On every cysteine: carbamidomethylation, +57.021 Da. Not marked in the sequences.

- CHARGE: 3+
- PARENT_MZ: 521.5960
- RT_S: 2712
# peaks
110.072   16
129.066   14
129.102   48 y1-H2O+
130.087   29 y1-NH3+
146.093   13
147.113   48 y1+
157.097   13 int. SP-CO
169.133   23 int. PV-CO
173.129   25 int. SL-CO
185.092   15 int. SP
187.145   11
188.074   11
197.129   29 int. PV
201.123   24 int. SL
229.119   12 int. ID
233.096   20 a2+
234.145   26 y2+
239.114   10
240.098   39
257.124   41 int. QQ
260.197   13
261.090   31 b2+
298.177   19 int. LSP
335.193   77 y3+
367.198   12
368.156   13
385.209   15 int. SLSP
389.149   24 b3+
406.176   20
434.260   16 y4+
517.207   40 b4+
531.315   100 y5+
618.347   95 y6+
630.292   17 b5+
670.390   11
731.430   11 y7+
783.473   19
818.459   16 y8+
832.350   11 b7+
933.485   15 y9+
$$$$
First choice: MEQQIDSLSPVTSK
Certainty: 0.99
Not ruled out: none found
Mass error: +0.3 ppm
Share of listed intensity explained: 81%
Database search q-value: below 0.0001
From protein: Polyribonucleotide nucleotidyltransferase (pnp, A0A4Y4B6L8)
Precursor neutral mass: 1561.766 Da
Residues whose order the peaks leave open: M1-E2

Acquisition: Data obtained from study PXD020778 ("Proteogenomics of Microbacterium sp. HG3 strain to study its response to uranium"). Taxonomy: Microbacterium sp. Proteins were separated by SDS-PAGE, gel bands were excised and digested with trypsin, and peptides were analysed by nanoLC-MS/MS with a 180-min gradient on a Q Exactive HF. The sample: strain: HG3. The proteins underwent trypsin digestion. Run on Q Exactive HF.